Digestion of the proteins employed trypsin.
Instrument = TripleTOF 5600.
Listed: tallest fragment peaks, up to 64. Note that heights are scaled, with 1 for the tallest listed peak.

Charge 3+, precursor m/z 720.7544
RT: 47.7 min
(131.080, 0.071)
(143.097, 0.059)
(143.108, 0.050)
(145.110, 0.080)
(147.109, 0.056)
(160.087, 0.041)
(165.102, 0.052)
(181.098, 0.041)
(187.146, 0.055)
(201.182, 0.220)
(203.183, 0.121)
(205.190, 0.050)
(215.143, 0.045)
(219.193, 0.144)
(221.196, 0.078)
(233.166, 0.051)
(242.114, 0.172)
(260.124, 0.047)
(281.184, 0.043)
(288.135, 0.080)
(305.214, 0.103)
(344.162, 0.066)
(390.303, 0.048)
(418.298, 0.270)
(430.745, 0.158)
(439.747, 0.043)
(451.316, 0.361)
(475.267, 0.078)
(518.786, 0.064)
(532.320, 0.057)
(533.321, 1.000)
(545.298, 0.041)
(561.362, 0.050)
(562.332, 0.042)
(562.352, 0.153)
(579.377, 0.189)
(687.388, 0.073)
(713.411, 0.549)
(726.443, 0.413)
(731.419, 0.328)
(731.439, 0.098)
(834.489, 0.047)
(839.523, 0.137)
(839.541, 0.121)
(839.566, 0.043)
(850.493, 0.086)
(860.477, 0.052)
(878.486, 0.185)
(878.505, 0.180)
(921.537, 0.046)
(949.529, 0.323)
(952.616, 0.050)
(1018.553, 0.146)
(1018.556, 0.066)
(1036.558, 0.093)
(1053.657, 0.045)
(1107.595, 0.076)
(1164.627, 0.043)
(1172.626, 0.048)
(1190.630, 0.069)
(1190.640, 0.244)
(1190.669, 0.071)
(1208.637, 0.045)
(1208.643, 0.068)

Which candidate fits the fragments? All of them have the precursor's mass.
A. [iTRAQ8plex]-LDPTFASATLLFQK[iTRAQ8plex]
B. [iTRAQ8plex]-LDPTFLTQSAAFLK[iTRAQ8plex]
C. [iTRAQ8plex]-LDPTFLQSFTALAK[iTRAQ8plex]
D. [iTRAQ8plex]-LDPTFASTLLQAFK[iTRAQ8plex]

(A)
Per candidate, the matched b and y ions number 14 for A, 5 for B, 5 for C and 7 for D.

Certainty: 99%
Interpreted peaks: 451.316 (y1); 579.377 (y2); 726.443 (y3); 839.523 (y4); 952.616 (y5); 1053.657 (y6); 418.298 (b1); 533.321 (b2); 731.419 (b4); 878.486 (b5); 949.529 (b6); 1036.558 (b7); 1107.595 (b8); 1208.643 (b9); 561.362 (y2-H2O); 562.352 (y2-NH3); 713.411 (b4-H2O); 860.477 (b5-H2O); 1018.553 (b7-H2O); 1190.640 (b9-H2O); 390.303 (a1); 850.493 (a5); 921.537 (a6); 242.114 (internal SAT-H2O); 260.124 (internal SAT); 305.214 (whole tag)